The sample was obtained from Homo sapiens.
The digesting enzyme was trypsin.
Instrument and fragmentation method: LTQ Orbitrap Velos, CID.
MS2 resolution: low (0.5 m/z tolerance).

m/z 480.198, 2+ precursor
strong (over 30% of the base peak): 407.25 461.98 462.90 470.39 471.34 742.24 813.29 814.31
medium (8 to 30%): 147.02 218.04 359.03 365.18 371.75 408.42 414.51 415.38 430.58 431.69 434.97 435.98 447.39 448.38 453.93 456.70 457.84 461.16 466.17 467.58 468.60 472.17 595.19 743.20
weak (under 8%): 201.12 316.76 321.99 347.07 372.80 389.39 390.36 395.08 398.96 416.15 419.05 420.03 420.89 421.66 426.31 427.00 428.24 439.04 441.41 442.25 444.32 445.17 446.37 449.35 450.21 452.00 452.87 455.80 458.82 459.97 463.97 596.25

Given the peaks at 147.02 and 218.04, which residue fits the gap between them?
A gap of 71.02 fits alanine (A), residue mass 71.04.

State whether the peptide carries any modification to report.
Yes, the peptide is modified: oxidation on M6.

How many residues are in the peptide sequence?
8 residues long.

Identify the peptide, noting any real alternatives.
{"HQEAEM(+15.99)AQ": "confident"}

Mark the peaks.
y1	147.02
y2-NH3	201.12
y2	218.04
y3-H2O	347.07
y3	365.18
b6^2	371.75
b3	395.08
b7^2	407.25
b4	466.17
precursor-H2O^2	471.34
b5	595.19
b5 M+1	596.25
b6	742.24
b6 M+1	743.20
b7	813.29
b7 M+1	814.31

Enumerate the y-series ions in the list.
y1, y2 and y3.

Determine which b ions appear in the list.
b3, b4, b5, b6 and b7.